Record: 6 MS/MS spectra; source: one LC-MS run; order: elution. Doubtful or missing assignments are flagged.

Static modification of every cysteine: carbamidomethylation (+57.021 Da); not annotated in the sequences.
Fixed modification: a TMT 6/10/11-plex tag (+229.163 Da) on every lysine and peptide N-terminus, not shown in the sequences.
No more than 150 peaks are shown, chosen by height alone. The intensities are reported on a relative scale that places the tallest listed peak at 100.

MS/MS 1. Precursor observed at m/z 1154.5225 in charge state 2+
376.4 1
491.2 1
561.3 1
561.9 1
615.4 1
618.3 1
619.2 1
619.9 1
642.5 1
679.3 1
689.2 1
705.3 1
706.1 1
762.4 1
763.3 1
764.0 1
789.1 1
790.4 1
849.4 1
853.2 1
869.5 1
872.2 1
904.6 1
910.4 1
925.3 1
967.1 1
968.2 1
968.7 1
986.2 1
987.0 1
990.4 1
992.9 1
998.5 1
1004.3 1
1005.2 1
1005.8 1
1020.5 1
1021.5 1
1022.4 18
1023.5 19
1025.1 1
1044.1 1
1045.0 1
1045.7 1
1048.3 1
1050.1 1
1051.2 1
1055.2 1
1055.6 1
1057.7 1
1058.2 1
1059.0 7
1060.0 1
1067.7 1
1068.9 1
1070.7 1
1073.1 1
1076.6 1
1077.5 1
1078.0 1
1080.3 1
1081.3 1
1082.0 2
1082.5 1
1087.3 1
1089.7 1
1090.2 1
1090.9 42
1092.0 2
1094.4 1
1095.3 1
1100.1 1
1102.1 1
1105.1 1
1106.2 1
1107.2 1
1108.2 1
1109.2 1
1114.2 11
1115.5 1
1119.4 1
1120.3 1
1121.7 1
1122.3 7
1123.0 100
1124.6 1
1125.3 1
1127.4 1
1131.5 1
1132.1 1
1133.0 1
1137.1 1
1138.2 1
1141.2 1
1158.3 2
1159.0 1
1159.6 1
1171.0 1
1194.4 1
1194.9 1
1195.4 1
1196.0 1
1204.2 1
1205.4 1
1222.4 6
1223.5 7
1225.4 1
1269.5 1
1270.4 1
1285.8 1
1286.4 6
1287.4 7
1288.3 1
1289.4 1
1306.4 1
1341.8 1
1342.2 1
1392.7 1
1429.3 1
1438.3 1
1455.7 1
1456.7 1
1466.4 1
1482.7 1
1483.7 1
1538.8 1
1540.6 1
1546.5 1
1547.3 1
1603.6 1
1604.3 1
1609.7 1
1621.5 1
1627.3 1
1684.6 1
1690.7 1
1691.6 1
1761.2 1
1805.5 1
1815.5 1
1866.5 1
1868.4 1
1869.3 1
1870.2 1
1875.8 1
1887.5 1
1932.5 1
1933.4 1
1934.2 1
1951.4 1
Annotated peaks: 1022.4 [y8], 1114.2 [b9], 1286.4 [b11]
Match: M[+15.9949]GGGGTM[+31.9898]NMGDPYGSGGQK (prob. 0.15); or M[+15.9949]GGGGTMNM[+31.9898]GDPYGSGGQK (prob. 0.15); or MGGGGTM[+31.9898]NM[+15.9949]GDPYGSGGQK (prob. 0.10)

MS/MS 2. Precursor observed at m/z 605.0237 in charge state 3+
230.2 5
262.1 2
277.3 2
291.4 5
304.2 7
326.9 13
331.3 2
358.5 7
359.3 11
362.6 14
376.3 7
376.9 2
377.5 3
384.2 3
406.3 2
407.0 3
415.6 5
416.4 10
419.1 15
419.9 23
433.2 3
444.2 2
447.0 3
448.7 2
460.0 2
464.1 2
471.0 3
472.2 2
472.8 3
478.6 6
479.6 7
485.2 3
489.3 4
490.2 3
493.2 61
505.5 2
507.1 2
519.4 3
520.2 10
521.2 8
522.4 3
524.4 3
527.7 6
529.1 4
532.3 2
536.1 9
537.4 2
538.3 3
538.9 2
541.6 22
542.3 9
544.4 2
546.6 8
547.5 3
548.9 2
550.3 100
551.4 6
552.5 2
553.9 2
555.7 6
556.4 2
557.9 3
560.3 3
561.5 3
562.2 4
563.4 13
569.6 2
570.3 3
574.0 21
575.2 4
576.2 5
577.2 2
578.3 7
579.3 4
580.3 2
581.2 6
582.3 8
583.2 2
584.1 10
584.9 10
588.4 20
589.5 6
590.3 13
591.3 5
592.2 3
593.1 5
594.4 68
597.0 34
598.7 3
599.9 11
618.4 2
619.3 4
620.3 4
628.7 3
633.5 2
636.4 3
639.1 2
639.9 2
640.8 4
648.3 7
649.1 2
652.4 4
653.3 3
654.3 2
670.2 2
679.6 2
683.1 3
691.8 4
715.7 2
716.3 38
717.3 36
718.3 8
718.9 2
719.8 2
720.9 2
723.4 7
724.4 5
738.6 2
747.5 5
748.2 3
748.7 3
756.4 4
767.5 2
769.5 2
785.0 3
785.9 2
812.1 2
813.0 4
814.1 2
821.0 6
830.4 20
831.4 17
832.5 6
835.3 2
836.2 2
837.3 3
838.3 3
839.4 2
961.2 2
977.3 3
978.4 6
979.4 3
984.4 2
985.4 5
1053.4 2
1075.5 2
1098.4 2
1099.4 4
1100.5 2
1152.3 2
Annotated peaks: 830.4 [y7], 582.3 [b3-NH3], 550.3 [y9^2 or b7^2], 583.2 [b3-NH3+i]
Match: QLQDLRN[+0.9840]ASRLLR (prob. 0.40); or QLQ[+0.9840]DLRNASRLLR (prob. 0.15); or Q[+0.9840]LQDLRNASRLLR (prob. 0.15)

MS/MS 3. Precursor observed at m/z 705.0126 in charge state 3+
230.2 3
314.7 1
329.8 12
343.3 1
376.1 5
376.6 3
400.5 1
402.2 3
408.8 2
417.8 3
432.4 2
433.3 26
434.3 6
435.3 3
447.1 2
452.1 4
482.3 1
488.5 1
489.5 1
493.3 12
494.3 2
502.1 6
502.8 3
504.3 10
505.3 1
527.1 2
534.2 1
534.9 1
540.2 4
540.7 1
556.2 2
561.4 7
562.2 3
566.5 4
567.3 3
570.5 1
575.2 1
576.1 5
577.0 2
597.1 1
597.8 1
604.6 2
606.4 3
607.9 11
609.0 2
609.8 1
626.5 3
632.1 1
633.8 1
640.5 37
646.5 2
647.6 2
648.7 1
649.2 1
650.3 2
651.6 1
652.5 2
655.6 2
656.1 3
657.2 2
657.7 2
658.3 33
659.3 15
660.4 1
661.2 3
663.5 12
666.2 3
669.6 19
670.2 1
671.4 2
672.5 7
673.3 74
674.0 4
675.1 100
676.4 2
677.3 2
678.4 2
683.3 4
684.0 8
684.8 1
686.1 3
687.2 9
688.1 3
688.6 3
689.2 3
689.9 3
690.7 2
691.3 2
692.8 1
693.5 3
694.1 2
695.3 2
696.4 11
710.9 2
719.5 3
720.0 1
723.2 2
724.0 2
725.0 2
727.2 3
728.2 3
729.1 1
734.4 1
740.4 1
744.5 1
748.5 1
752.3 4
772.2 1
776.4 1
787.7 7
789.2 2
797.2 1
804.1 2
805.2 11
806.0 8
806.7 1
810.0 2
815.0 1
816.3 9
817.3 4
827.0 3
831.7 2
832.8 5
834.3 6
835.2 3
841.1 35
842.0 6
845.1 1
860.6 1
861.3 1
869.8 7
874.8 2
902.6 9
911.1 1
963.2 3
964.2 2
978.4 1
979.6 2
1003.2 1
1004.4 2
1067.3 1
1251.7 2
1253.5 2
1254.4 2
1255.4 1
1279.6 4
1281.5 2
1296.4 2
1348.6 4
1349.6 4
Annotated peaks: 433.3 [y2], 504.3 [y3], 561.4 [y4], 606.4 [y9^2], 902.6 [b5], 1279.6 [b8], 640.5 [b8^2], 805.2 [b11^2], 841.1 [b12^2], 816.3 [y6-H2O], 493.3 [b6-H2O^2], 434.3 [y2+i], 505.3 [y3+i], 562.2 [y4+i], 817.3 [y6-H2O+i]
Match: CHEFVTFECP[+15.9949]GAGK (prob. 0.90)
Mass error: -0.7 ppm
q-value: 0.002
From protein: Protein kinase C gamma type (Prkcg, P63318)
Protein positions: 77-90

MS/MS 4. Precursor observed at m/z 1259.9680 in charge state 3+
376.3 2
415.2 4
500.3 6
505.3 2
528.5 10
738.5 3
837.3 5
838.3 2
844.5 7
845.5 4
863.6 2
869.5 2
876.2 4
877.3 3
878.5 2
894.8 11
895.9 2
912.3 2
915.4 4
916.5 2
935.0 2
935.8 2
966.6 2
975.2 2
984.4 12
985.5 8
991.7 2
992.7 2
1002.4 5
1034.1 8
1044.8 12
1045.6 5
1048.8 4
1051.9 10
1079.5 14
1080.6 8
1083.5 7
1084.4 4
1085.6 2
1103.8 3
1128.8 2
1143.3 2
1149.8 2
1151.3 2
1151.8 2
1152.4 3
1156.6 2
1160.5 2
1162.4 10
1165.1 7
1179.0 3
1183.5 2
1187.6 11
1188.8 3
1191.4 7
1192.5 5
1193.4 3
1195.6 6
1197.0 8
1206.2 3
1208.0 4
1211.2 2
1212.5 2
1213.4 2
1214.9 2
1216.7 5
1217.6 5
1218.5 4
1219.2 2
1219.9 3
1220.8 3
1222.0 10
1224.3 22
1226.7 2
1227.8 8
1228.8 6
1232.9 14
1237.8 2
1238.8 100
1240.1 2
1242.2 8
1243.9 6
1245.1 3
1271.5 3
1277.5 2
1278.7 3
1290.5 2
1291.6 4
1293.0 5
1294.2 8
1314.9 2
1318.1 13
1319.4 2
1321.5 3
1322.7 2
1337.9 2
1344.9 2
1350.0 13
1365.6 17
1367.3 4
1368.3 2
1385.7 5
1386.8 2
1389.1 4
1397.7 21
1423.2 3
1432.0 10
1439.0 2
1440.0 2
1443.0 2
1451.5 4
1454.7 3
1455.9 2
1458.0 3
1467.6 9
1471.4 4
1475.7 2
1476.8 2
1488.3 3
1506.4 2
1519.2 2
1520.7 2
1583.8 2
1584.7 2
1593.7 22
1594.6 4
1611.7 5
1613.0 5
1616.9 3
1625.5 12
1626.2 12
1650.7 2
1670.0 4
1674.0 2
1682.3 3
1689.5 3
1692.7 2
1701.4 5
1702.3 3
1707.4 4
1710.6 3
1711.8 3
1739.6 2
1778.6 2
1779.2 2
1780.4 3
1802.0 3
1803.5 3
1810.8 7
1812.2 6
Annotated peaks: 376.3 [y1], 1079.5 [y7], 1034.1 [y15^2], 1083.5 [y16^2], 1197.0 [y18^2], 1318.1 [y20^2], 1051.9 [y25^3], 1625.5 [y26^2], 415.2 [b2], 528.5 [b3], 738.5 [b5], 869.5 [b6], 984.4 [b7], 1271.5 [b10], 1385.7 [b11], 1611.7 [b13], 1162.4 [b19^2], 1350.0 [b22^2], 1701.4 [b28^2], 1187.6 [y18-H2O^2], 1593.7 [b13-H2O], 500.3 [a3], 1080.6 [y7+i], 1386.8 [b11+i], 1594.6 [b13-H2O+i]
Match: ANIPIMDTGENPEVPFPRDM[+15.9949]IDLEANFEK with an M+1 precursor (prob. 0.90); or ANIPIMDTGENPEVPFP[+15.9949]RDMIDLEANFEK with an M+1 precursor (prob. 0.05)
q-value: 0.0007
From protein: V-type proton ATPase 116 kDa subunit a 1 (Atp6v0a1, Q9Z1G4)
Protein positions: 75-103

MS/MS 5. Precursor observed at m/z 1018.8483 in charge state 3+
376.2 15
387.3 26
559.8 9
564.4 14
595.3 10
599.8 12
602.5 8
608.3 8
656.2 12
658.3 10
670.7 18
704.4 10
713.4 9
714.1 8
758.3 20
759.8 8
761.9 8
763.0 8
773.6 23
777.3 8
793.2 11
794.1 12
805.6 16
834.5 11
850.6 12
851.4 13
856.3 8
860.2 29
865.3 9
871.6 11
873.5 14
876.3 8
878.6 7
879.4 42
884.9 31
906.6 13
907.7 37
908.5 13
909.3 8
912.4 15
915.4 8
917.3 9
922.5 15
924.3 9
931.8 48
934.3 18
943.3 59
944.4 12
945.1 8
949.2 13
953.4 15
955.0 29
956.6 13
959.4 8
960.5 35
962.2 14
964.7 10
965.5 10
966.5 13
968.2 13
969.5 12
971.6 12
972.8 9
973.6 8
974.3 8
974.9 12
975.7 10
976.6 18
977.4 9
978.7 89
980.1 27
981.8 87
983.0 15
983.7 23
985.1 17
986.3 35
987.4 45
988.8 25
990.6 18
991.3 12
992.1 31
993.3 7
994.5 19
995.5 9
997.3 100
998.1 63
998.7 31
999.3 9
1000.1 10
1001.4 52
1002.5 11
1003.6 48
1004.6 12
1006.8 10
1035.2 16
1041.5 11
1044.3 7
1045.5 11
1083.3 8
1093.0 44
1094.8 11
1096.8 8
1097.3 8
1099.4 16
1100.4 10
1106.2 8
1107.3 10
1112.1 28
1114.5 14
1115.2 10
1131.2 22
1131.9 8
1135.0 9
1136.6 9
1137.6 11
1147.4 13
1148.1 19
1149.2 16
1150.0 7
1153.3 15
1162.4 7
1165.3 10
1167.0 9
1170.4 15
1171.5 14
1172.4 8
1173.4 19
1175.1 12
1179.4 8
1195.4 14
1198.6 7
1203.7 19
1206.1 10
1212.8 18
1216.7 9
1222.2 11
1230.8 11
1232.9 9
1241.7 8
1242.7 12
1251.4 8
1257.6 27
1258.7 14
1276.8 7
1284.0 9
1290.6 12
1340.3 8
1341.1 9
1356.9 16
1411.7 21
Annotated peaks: 595.3 [y5], 758.3 [y6], 871.6 [y7], 986.3 [y8], 1099.4 [y9], 1170.4 [y10], 1241.7 [y11], 964.7 [y17^2], 773.6 [b3], 998.7 [b5], 1198.6 [b7], 907.7 [b12^2], 943.3 [b13^2], 978.7 [b14^2], 1035.2 [b15^2], 1230.8 [b18^2], 1093.0 [y19^2 or b16^2], 1100.4 [y9+i], 1171.5 [y10+i]
Match: KADPQEAINCLN[+0.9840]AAIDIYTDM[+15.9949]GR (prob. 0.50); or KADPQEAIN[+0.9840]CLNAAIDIYTDM[+15.9949]GR (prob. 0.45)
From protein: Beta-soluble NSF attachment protein (Napb, P28663)
Protein positions: 94-116

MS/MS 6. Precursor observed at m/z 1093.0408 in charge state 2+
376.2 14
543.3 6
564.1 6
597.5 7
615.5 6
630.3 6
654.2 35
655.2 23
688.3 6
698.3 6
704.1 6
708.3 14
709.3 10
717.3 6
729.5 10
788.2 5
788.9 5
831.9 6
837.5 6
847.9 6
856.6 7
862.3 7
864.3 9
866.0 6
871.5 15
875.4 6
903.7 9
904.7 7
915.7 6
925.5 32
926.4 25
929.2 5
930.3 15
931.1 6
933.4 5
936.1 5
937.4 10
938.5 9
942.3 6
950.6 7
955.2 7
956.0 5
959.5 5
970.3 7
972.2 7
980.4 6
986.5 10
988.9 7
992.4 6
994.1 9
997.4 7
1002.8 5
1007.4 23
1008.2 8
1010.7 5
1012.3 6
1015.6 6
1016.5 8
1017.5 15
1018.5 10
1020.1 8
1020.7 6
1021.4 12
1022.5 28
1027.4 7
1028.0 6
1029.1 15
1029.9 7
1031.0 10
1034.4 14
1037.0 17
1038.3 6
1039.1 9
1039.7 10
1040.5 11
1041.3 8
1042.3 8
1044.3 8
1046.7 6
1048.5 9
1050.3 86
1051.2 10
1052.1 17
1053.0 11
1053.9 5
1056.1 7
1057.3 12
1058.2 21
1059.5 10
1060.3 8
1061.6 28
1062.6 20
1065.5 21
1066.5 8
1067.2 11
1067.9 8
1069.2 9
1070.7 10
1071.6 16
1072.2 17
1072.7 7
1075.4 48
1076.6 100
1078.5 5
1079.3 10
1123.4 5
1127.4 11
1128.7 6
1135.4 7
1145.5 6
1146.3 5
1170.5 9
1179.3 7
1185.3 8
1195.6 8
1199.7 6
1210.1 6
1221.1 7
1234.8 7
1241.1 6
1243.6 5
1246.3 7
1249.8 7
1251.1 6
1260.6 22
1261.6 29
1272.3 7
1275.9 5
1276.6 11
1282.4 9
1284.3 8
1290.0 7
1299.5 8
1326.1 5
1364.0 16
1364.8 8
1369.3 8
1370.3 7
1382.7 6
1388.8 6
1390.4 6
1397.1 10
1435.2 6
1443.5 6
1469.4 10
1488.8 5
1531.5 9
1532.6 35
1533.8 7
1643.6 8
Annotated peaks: 654.2 [y5], 925.5 [y8], 1040.5 [y9], 1282.4 [y11], 543.3 [b3], 630.3 [b4], 717.3 [b5], 1016.5 [b7], 1145.5 [b8], 1260.6 [b9], 1127.4 [b8-H2O], 1243.6 [b9-NH3], 1299.5 [b10-H2O], 875.4 [a6], 1041.3 [y9+i], 1146.3 [b8+i]
Match: EALSSWLQ[+0.9840]DGVDGFQFR (prob. 0.30)

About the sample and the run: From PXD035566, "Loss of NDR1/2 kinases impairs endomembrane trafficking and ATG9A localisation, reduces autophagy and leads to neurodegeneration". The specimen is from Mus musculus. The enzyme used for digestion was trypsin. Fragmentation by CID; spectra measured on Orbitrap Eclipse. Expect fragment mass errors of up to 0.5 m/z.